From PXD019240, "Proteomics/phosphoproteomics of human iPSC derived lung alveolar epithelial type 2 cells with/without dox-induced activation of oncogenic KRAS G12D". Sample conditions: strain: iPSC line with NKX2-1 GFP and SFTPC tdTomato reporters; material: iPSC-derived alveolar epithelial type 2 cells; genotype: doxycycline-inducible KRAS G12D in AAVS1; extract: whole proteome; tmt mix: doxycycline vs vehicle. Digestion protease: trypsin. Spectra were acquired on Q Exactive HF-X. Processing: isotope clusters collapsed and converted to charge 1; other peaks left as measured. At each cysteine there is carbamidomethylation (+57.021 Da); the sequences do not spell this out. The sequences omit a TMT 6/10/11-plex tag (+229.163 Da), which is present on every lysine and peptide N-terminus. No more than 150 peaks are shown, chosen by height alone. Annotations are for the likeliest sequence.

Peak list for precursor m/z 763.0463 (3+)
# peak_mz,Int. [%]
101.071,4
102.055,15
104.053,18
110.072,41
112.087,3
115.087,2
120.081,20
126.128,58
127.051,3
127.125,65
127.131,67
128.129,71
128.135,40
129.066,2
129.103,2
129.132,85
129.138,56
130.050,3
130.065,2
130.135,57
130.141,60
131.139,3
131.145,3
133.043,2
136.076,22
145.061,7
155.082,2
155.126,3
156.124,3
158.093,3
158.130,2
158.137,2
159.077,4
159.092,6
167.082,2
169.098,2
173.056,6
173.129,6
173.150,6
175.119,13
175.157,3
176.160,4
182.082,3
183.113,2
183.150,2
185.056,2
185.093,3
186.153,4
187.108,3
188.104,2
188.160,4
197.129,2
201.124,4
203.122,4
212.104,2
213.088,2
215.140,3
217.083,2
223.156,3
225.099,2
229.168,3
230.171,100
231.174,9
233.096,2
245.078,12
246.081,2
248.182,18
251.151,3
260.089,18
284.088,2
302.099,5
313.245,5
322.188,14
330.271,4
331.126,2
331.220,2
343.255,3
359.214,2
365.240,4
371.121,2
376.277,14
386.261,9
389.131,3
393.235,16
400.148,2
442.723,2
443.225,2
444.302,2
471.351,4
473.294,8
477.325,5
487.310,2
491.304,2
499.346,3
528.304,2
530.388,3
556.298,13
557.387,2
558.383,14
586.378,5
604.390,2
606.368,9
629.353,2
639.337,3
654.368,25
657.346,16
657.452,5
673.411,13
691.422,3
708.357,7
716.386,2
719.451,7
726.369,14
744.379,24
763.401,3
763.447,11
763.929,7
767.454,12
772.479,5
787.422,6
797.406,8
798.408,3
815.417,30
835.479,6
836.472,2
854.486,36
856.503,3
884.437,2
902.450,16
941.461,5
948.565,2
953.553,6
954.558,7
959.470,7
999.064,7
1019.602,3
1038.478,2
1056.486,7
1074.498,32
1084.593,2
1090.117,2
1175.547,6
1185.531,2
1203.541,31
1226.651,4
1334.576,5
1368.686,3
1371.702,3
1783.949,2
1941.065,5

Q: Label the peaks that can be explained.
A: 182.082 is y1, 654.368 is y3, 767.454 is y4, 854.486 is y5, 953.553 is y6, 1084.593 is y7, 393.235 is b1, 556.298 is b2, 657.346 is b3, 744.379 is b4, 815.417 is b5, 902.450 is b6, 959.470 is b7, 1074.498 is b8, 1203.541 is b9, 1334.576 is b10, 836.472 is y5-H2O, 639.337 is b3-H2O, 726.369 is b4-H2O, 797.406 is b5-H2O, 884.437 is b6-H2O, 941.461 is b7-H2O, 1056.486 is b8-H2O, 1185.531 is b9-H2O, 365.240 is a1, 528.304 is a2, 629.353 is a3, 716.386 is a4, 787.422 is a5, 1175.547 is a9, 260.089 is int SGD, 284.088 is int GDE-H2O, 302.099 is int GDE, 331.126 is int ASGD, 389.131 is int SGDE, 558.383 is int SLK, 586.378 is int LKD, 657.452 is int VSLK, 673.411 is int SLKD, 102.055 is Imm-E, 104.053 is Imm-M, 136.076 is Imm-Y, 230.171 is whole tag, 126.128 is tag reporter, 127.125 is tag reporter, 127.131 is tag reporter, 128.129 is tag reporter, 128.135 is tag reporter, 129.132 is tag reporter, 129.138 is tag reporter, 130.135 is tag reporter, 130.141 is tag reporter, 131.139 is tag reporter, 131.145 is tag reporter, 231.174 is whole tag iso1, 798.408 is b5-H2O iso1, 954.558 is y6 iso1

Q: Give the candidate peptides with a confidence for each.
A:
- YYTSASGDEMVSLKDY [0.99]

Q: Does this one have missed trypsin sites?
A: 1 altogether: after K14.

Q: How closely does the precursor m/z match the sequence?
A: Calculated m/z 763.0450 implies an error of +1.7 ppm.

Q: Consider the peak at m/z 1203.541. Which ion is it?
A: The signal at m/z 1203.541 corresponds to b9, namely the first 9 residues (YYTSASGDE), charge 1+.

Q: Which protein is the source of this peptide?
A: Heat shock protein HSP 90-alpha (HSP90AA1, P07900), residues 465 to 480.